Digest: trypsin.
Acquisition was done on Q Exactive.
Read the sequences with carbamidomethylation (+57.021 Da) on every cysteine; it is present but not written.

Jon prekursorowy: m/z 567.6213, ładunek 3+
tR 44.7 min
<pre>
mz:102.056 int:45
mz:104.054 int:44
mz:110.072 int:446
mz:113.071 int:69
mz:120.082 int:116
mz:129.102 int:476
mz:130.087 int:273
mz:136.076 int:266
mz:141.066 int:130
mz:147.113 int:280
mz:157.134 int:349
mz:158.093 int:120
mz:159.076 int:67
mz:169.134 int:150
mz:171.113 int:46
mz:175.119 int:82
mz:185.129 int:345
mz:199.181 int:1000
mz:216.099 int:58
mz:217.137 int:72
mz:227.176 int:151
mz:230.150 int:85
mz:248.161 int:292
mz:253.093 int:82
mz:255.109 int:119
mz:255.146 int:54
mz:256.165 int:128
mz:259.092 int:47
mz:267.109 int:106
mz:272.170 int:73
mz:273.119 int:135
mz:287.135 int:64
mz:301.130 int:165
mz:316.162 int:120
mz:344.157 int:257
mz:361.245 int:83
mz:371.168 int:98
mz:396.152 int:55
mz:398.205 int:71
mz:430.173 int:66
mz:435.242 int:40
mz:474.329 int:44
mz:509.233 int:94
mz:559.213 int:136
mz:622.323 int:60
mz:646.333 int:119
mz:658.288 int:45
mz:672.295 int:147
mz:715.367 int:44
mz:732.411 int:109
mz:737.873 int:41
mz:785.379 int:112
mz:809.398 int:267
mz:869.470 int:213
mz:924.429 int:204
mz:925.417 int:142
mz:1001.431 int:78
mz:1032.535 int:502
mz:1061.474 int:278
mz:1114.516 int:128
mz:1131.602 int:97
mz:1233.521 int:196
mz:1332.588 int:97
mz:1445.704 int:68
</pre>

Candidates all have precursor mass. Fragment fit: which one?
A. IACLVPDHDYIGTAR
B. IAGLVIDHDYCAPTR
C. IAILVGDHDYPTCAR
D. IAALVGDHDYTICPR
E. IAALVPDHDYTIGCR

Final answer: D, IAALVGDHDYTICPR. Series b and y, matched ions: 3 for A, 2 for B, 2 for C, 11 for D and 6 for E.

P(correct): 99%
Identified fragments: 110.072 (Imm-H), 136.076 (Imm-Y), 157.134 (a2+), 158.093 (y1-NH3+), 175.119 (y1+), 185.129 (b2+), 255.146 (y2-NH3+), 256.165 (b3+), 272.170 (y2+), 646.333 (y5+), 658.288 (y11-NH3++), 785.379 (y14-H2O++), 809.398 (y6+), 924.429 (y7+), 1061.474 (y8+), 1233.521 (y10+), 1332.588 (y11+), 1445.704 (y12+)
Probably mixed in: IIGTNAVYHEELLTK, charge 3, m/z 567.65; its peaks: 147.113 (y1+), 227.176 (b2+), 248.161 (y2+), 361.245 (y3+), 474.329 (y4+), 732.411 (y6+), 869.470 (y7+), 1032.535 (y8+), 1131.602 (y9+)